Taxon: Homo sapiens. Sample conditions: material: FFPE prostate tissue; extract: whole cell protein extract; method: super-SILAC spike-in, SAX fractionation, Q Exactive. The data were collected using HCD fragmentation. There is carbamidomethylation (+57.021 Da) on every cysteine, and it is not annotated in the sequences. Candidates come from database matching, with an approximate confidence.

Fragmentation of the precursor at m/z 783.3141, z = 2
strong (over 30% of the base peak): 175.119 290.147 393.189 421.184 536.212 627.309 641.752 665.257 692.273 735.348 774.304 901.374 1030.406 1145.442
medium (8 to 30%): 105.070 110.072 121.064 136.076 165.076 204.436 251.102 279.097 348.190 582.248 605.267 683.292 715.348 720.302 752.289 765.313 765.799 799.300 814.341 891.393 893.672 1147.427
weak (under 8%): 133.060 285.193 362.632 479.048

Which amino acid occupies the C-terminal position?
Arginine, symbol R.

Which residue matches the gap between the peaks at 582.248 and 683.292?
The two peaks differ by 101.044; this matches threonine (T), residue mass 101.048.

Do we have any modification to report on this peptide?
Yes, as follows: cyclisation to pyroglutamate on the N-terminus.

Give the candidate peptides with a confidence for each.
  (pyro)-QATHDESMTYEDR | 99%

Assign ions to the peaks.
110.072	imm. H
136.076	imm. Y
175.119	y1
290.147	y2
393.189	a4
421.184	b4
536.212	b5
582.248	y4
641.752	y10++
665.257	b6
683.292	y5
692.273	y11++
752.289	b7
774.304	precursor-H2O++
814.341	y6
901.374	y7
1030.406	y8
1145.442	y9
1147.427	b10